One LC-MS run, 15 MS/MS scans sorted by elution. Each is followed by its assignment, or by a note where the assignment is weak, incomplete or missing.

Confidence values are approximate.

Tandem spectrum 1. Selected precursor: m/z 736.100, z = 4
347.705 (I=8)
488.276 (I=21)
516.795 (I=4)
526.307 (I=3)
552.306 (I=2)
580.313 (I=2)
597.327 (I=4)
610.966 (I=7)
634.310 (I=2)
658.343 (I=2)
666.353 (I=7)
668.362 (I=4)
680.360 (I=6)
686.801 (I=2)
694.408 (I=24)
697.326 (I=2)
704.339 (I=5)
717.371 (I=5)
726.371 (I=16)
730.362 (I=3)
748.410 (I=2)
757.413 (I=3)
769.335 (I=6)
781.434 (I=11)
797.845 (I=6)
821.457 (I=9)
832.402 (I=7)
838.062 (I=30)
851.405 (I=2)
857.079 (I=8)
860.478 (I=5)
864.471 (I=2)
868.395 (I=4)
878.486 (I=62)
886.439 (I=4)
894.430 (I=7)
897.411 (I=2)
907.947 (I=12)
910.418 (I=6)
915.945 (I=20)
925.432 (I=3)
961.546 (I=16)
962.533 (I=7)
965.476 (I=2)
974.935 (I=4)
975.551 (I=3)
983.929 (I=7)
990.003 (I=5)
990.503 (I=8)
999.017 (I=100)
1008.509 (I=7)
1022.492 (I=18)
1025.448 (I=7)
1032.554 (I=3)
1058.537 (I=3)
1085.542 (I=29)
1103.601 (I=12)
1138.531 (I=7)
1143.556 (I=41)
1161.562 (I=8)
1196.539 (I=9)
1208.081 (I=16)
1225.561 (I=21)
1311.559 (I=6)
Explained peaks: no ion series assigned
Interpretation: unknown

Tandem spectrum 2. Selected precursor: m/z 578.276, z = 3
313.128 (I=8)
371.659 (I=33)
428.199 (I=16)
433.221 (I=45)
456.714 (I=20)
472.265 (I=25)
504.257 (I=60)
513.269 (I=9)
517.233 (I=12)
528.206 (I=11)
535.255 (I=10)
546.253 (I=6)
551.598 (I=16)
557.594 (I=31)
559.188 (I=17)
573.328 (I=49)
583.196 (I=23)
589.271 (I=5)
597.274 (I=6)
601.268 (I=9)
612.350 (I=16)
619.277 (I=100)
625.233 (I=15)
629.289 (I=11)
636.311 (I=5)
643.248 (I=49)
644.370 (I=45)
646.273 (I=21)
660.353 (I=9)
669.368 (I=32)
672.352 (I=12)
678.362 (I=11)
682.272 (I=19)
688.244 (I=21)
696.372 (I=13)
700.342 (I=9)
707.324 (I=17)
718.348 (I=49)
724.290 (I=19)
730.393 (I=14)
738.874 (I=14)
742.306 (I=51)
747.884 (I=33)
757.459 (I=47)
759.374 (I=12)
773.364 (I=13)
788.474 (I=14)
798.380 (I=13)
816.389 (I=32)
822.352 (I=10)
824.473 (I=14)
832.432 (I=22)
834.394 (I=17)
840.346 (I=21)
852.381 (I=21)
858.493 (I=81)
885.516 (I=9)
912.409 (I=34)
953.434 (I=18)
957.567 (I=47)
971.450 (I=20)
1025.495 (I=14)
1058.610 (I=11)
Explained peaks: 433.221 = y4; 504.257 = y5; 643.248 = y6; 742.306 = y7; 371.659 = y7(2+); 428.199 = y8(2+); 535.255 = b5; 625.233 = y6-H2O; 724.290 = y7-H2O; 517.233 = b5-H2O; 646.273 = b6-H2O; 759.374 = b7-H2O
Interpretation: EKGGYEITIVDASNGR + an aluminium ion in place of three protons (+23.958 Da) (site open)
Estimated confidence: 40%

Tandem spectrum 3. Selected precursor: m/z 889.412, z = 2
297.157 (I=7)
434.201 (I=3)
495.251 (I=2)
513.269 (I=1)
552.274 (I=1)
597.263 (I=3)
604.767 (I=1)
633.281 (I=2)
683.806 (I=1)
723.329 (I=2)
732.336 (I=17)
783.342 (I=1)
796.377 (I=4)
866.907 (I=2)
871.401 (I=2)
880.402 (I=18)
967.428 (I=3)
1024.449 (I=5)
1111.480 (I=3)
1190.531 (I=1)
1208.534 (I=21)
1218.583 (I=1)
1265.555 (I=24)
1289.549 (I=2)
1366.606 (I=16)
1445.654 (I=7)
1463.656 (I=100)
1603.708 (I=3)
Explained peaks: 434.201 = y4; 597.263 = y5; 783.342 = y6; 880.402 = y7; 967.428 = y8; 1024.449 = y9; 1111.480 = y10; 1208.534 = y11; 604.767 = y11(2+); 1265.555 = y12; 633.281 = y12(2+); 1366.606 = y13; 683.806 = y13(2+); 1463.656 = y14; 732.336 = y14(2+); 796.377 = y15(2+); 513.269 = b5; 1603.708 = b16; 1190.531 = y11-H2O; 1445.654 = y14-H2O; 723.329 = y14-H2O(2+); 297.157 = b3-H2O; 552.274 = b6-H2O
Interpretation: (+27.99)-ASKPTGPSGSPWYGSDR
Estimated confidence: 80%
Not ruled out: AS(+27.99)KPTGPSGSPWYGSDR [5%]
The doubt is over which residue is modified.

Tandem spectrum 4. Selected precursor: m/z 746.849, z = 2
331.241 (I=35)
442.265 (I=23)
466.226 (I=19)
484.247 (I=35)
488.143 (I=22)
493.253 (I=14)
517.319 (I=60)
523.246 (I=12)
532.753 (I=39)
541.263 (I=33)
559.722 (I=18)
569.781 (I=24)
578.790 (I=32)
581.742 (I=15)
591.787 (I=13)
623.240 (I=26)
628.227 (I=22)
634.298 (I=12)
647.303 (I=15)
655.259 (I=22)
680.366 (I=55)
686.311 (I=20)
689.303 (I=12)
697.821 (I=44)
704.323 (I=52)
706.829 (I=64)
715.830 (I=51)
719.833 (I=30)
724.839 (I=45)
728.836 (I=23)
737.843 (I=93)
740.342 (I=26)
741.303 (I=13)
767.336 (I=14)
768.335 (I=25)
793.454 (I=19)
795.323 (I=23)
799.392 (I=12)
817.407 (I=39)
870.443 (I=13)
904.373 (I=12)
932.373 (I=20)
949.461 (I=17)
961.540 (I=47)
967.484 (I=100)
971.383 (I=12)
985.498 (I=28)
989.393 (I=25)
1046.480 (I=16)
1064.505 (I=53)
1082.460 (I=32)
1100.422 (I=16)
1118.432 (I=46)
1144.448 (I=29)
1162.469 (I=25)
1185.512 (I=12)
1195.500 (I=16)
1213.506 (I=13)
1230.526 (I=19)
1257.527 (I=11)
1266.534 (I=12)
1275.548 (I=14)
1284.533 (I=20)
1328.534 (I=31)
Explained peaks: 541.263 = y5; 704.323 = y6; 817.407 = y7; 985.498 = y9; 493.253 = y9(2+); 1162.469 = b10; 1275.548 = b11; 466.226 = y4-H2O; 523.246 = y5-H2O; 686.311 = y6-H2O; 799.392 = y7-H2O; 870.443 = y8-H2O; 967.484 = y9-H2O; 484.247 = y9-H2O(2+); 591.787 = y11-H2O(2+); 1144.448 = b10-H2O; 737.843 = precursor-H2O(2+)
Interpretation: YETNPALYGELAK plus an aluminium ion in place of three protons (+23.958 Da), site not determined
Estimated confidence: 90%

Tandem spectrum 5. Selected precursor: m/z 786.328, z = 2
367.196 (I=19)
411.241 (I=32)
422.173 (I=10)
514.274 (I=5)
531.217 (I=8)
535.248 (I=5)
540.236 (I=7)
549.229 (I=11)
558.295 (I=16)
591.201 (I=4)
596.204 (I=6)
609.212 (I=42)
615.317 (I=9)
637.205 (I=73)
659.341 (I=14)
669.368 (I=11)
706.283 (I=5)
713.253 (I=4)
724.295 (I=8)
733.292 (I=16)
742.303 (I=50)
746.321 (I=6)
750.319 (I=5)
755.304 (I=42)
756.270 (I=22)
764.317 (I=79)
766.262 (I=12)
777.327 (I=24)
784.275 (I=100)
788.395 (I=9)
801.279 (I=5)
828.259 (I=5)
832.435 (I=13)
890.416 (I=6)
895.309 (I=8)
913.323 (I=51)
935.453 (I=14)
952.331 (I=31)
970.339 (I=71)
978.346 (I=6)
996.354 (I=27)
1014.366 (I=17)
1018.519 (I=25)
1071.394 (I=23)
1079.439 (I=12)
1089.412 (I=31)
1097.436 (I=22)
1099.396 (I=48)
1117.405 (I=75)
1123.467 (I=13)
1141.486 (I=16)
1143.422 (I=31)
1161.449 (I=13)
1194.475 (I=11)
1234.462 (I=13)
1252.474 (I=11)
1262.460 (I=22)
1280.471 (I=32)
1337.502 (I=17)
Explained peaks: 558.295 = y4; 659.341 = y5; 788.395 = y6; 935.453 = y7; 637.205 = b6; 784.275 = b7; 913.323 = b8; 1014.366 = b9; 1161.449 = b10; 706.283 = y11-H2O(2+); 742.303 = y12-NH3(2+); 766.262 = b7-H2O; 895.309 = b8-H2O; 996.354 = b9-H2O; 1143.422 = b10-H2O; 609.212 = a6; 777.327 = precursor-H2O(2+)
Interpretation: AAEDPEFETFYTK with an aluminium ion in place of three protons (+23.958 Da) (unlocalised)
Estimated confidence: 40%

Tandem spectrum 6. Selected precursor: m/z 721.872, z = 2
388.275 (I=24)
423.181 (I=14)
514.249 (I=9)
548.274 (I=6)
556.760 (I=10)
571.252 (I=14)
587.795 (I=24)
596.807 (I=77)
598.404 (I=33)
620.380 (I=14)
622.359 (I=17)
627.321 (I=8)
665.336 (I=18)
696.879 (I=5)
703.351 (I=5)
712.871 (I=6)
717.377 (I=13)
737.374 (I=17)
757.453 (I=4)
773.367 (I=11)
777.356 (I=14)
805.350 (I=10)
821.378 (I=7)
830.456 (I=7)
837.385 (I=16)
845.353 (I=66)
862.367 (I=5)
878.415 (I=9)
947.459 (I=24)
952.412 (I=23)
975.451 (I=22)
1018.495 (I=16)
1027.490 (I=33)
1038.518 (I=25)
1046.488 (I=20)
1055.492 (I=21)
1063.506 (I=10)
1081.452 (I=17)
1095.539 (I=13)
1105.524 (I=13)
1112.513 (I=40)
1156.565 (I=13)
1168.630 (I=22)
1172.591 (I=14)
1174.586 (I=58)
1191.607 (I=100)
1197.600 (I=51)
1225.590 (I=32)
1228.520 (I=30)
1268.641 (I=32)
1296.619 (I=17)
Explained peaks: 598.404 = y6; 737.374 = y7; 1038.518 = y10; 1095.539 = y11; 548.274 = y11(2+); 596.807 = y12(2+); 665.336 = y13(2+); 845.353 = b8; 423.181 = b8(2+); 1055.492 = b10; 1112.513 = b11; 556.760 = b11(2+); 1225.590 = b12; 1296.619 = b13; 1174.586 = y12-H2O; 587.795 = y12-H2O(2+); 1027.490 = a10; 1197.600 = a12; 1268.641 = a13; 712.871 = precursor-H2O(2+)
Interpretation: LHPGGPFDPLGLAK with an aluminium ion in place of three protons (+23.958 Da); the site is not settled
Estimated confidence: 90%

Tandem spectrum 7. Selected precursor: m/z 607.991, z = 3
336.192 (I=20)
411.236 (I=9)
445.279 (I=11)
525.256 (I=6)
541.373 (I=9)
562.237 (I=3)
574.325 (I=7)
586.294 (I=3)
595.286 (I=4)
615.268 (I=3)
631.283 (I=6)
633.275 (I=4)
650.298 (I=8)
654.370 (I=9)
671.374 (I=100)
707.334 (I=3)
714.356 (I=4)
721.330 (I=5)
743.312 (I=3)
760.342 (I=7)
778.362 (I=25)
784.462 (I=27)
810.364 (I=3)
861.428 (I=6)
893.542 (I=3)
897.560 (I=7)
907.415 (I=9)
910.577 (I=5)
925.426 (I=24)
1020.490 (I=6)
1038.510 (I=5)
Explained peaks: 445.279 = y4; 574.325 = y5; 671.374 = y6; 336.192 = y6(2+); 784.462 = y7; 650.298 = b6; 721.330 = b7; 778.362 = b8; 925.426 = b9; 1038.510 = b10; 714.356 = b8-CH4SO; 760.342 = b8-H2O; 861.428 = b9-CH4SO; 907.415 = b9-H2O; 1020.490 = b10-H2O
Interpretation: W(+3.99)AM(+15.99)LGAAGFIIPEALNK
Estimated confidence: 85%

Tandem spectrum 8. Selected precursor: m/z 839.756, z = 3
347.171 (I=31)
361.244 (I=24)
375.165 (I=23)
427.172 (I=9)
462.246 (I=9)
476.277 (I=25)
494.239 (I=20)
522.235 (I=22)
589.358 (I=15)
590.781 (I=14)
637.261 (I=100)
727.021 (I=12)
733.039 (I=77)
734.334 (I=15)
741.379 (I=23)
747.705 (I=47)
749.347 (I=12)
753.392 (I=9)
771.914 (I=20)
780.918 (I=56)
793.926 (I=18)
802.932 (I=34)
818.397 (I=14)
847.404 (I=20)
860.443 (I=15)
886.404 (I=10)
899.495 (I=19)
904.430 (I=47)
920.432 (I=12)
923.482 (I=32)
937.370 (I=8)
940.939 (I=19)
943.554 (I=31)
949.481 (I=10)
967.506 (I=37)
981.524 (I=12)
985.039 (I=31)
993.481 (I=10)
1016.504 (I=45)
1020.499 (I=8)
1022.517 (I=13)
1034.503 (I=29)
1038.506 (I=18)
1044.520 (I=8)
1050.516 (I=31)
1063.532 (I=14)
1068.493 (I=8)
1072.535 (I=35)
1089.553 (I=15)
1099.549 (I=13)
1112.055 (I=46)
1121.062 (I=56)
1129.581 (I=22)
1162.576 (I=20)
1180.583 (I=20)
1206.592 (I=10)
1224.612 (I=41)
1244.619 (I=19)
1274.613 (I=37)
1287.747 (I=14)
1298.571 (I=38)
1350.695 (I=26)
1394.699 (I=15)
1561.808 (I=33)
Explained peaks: 361.244 = y3; 476.277 = y4; 589.358 = y5; 967.506 = y8; 1224.612 = y11; 1394.699 = y13; 802.932 = y15(2+); 860.443 = y16(2+); 1072.535 = y20(2+); 1121.062 = y21(2+); 747.705 = y21(3+); 1180.583 = b11; 1206.592 = y11-H2O; 793.926 = y15-H2O(2+); 1063.532 = y20-H2O(2+); 1112.055 = y21-H2O(2+); 1162.576 = b11-H2O; 375.165 = internal YPGG; 522.235 = internal PGGYF; 637.261 = internal PGGYFD
Interpretation: IYPGGYFDPLGLAADPEKLDTLK, carrying an aluminium ion in place of three protons (+23.958 Da) at an undetermined site
Estimated confidence: 90%

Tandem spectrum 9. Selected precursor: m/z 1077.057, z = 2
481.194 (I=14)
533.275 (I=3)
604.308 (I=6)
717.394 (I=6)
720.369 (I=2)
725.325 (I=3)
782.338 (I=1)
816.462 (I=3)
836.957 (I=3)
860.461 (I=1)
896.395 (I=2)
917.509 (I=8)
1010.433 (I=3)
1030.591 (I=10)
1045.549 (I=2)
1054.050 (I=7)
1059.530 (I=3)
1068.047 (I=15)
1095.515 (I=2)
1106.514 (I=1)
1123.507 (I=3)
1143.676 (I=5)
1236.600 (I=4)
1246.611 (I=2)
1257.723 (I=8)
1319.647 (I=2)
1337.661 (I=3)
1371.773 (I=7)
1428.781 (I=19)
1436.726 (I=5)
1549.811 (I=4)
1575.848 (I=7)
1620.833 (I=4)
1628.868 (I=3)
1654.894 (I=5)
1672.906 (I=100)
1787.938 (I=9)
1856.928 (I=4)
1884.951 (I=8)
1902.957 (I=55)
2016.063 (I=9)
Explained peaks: 533.275 = y5; 604.308 = y6; 717.394 = y7; 816.462 = y8; 917.509 = y9; 1030.591 = y10; 1143.676 = y11; 1257.723 = y12; 1371.773 = y13; 1428.781 = y14; 1575.848 = y15; 1672.906 = y16; 836.957 = y16(2+); 1787.938 = y17; 1902.957 = y18; 2016.063 = y19; 725.325 = b6; 782.338 = b7; 896.395 = b8; 1010.433 = b9; 1123.507 = b10; 1236.600 = b11; 1337.661 = b12; 1436.726 = b13; 1549.811 = b14; 1620.833 = b15; 1654.894 = y16-H2O; 1884.951 = y18-H2O; 1319.647 = b12-H2O; 1068.047 = precursor-H2O(2+)
Interpretation: HLS(+27.99)DPFGNNLLTVIAGTAER
Estimated confidence: 90%

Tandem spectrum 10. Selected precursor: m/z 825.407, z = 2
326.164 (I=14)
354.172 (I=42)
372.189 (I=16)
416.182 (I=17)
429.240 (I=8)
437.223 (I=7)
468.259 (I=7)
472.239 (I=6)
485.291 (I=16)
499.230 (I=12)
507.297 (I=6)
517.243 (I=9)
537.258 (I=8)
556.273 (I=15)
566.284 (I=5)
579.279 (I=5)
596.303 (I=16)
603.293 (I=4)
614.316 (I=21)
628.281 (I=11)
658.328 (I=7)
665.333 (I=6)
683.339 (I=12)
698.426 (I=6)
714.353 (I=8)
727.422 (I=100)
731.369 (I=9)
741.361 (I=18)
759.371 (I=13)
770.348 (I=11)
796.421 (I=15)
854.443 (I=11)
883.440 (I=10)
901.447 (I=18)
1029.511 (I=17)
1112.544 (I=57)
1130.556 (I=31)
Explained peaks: 372.189 = b4; 614.316 = b6; 901.447 = b8; 1029.511 = b9; 1130.556 = b10; 596.303 = b6-H2O; 770.348 = b7-H2O; 883.440 = b8-H2O; 1112.544 = b10-H2O; 472.239 = internal QTIE; 517.243 = internal C(+71.04)IQT
Interpretation: NASVLEC(+71.04)IQTIETAS
Estimated confidence: 40%

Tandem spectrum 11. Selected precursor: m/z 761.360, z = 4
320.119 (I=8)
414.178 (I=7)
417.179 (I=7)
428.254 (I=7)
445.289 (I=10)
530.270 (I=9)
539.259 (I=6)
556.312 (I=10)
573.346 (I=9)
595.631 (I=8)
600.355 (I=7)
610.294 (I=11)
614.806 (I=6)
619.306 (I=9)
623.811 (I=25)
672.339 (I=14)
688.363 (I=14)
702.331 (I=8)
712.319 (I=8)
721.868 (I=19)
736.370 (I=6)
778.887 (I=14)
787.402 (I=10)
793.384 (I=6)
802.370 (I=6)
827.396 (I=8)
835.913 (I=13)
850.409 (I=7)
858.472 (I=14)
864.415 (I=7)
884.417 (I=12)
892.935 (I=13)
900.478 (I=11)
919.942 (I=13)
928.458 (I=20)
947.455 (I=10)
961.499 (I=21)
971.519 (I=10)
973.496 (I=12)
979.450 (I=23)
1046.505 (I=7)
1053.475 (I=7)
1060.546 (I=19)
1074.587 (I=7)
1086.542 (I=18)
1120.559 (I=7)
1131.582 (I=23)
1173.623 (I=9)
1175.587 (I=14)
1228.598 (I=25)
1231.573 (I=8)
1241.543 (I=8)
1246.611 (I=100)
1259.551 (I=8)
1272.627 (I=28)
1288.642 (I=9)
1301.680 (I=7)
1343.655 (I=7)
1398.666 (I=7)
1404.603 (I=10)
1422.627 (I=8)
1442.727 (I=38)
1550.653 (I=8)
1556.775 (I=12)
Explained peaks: 573.346 = y5; 688.363 = y6; 858.472 = y8; 973.496 = y9; 1120.559 = y10; 1259.551 = y11; 1422.627 = y12; 1550.653 = y13; 320.119 = b3; 417.179 = b4; 428.254 = y4-NH3; 556.312 = y5-NH3; 1241.543 = y11-H2O; 1404.603 = y12-H2O; 1053.475 = y18-H2O(2+); 1231.573 = y22-NH3(2+)
Interpretation: GFDPFGLGKPAEYLQYDFDGLDQNLAK + an aluminium ion in place of three protons (+23.958 Da) (site open)
Estimated confidence: 40%

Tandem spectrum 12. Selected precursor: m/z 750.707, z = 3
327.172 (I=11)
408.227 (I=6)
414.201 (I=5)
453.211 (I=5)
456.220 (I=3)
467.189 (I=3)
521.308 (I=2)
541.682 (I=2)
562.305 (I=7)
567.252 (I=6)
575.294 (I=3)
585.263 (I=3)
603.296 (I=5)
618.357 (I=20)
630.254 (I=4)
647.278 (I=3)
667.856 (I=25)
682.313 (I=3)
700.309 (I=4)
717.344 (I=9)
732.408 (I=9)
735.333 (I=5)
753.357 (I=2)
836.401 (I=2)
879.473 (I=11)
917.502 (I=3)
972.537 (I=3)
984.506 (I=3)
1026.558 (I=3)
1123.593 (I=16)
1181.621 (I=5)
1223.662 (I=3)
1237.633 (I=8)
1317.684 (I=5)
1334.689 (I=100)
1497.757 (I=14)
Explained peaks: 408.227 = y4; 521.308 = y5; 618.357 = y6; 732.408 = y7; 879.473 = y8; 1026.558 = y9; 1123.593 = y10; 562.305 = y10(2+); 1237.633 = y12; 1334.689 = y13; 667.856 = y13(2+); 1497.757 = y14; 327.172 = b4; 414.201 = b5; 585.263 = b7; 682.313 = b8; 753.357 = b9; 1317.684 = y13-NH3; 453.211 = b6-H2O; 567.252 = b7-H2O; 735.333 = b9-H2O; 603.296 = internal PFFNP
Interpretation: (+27.99)-GLAGSGNPAYPGGPFFNPLGFGK
Estimated confidence: 65%
Not ruled out: GLAGS(+27.99)GNPAYPGGPFFNPLGFGK [20%]
The doubt is over which residue is modified.

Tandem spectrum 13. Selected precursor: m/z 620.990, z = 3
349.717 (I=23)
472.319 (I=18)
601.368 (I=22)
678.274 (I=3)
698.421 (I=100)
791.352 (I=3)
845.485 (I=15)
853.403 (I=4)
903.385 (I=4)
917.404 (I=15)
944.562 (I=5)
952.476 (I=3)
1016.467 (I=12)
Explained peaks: no ion series assigned
Interpretation: unidentified

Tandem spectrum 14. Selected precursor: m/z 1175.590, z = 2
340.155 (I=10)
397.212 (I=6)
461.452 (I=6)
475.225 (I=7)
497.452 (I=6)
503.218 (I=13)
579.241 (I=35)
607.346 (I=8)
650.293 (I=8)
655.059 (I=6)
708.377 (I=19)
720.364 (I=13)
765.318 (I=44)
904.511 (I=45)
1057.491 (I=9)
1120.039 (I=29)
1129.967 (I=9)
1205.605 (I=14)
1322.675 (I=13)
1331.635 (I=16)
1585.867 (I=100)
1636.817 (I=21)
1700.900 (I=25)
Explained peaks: 607.346 = y5; 904.511 = y8; 1205.605 = y11; 1585.867 = y15; 1700.900 = y16; 503.218 = b5; 650.293 = b6; 765.318 = b7; 1331.635 = b13
Interpretation: PGGQYFDPLGLADDPVTFAELK
Estimated confidence: 90%

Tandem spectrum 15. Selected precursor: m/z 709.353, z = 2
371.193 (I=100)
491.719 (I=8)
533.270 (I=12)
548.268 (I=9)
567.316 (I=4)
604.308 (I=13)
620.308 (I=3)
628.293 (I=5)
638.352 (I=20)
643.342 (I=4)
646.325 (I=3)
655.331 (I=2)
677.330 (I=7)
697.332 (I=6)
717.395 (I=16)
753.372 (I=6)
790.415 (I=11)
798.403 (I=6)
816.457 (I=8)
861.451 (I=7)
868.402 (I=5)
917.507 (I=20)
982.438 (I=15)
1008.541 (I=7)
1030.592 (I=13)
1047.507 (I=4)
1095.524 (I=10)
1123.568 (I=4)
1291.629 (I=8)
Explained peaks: 628.293 = y6; 371.193 = y7(2+); 798.403 = y8; 1008.541 = y10; 1123.568 = y11; 620.308 = b5; 677.330 = b6; 790.415 = b7; 861.451 = b8
Interpretation: FFDPLGLASD(-18.01)PEK
Estimated confidence: 55%
Not ruled out: FFDPLGLAS(-18.01)DPEK [20%]; FFDPLGLASDPE(-18.01)K [10%]
The doubt is over which residue is modified.

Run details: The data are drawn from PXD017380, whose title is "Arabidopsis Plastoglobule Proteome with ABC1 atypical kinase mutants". Species sampled: Arabidopsis thaliana. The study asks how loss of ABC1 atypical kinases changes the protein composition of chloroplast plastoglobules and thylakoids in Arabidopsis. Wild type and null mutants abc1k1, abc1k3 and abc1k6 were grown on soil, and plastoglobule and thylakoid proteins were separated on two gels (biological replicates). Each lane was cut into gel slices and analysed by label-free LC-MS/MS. The sample: strain: Col-0; time: 2.5 weeks growth; medium: soil, 16 hour photoperiod. The peptides result from digestion with trypsin. Data acquired on Q Exactive.